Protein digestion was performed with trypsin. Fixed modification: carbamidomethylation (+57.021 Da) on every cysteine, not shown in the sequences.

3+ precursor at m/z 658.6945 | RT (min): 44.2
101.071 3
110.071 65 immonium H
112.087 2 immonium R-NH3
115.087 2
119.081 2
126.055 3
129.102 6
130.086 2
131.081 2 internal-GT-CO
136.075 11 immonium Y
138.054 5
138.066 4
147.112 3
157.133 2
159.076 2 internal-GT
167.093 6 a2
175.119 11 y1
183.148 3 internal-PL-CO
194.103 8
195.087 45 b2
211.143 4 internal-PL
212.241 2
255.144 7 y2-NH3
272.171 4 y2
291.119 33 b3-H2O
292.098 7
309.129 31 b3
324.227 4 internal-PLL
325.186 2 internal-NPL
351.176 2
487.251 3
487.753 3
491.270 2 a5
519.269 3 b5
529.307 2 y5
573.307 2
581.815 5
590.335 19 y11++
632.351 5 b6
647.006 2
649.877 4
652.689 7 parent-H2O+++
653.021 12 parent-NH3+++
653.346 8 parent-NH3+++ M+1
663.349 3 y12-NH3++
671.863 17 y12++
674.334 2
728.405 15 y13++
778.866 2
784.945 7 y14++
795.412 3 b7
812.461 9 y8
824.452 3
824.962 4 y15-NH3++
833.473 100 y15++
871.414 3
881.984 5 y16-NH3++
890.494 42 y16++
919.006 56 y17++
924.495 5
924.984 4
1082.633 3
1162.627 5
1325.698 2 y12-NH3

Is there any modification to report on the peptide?
None to report.

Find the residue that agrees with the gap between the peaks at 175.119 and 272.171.
Observed difference: 97.052. Matching residue: proline (P). Residue mass: 97.053.

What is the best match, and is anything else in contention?
HGNPLLYPNRPSVGTVPR (almost certain)

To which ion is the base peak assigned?
Peak m/z 833.473 -> y15++: the last 15 residues (PLLYPNRPSVGTVPR), charge 2+.

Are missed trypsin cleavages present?
Zero missed sites.